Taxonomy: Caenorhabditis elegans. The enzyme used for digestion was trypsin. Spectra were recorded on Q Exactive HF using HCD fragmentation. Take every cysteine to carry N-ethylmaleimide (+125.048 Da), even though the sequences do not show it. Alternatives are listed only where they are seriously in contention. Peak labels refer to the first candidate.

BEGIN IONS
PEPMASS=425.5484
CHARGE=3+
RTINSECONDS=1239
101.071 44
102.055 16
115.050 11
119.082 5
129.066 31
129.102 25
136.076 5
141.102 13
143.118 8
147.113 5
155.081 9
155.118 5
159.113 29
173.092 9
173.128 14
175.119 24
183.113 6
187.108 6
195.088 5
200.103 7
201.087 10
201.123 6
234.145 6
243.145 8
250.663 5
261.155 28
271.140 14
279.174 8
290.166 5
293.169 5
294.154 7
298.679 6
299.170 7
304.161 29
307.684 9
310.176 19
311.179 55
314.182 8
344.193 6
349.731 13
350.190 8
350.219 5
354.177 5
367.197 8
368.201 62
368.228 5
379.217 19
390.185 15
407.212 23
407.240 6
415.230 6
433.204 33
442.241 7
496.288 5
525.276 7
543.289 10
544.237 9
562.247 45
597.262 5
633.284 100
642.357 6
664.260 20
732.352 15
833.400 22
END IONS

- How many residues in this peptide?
  It contains 11 residues.

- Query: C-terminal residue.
  Arginine (R).

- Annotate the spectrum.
  175.119 [y1] | 304.161 [y2] | 433.204 [y3] | 562.247 [y4] | 633.284 [y5] | 732.352 [y6] | 833.400 [y7] | 129.066 [b2] | 200.103 [b3] | 442.241 [b4] | 543.289 [b5] | 642.357 [b6] | 544.237 [y4-H2O] | 525.276 [b5-H2O] | 101.071 [a2] | 415.230 [AK(+114.04)T internal] | 102.055 [E immonium]

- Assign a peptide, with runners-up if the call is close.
    GAAK(+114.04)TVAEEER, probability 99%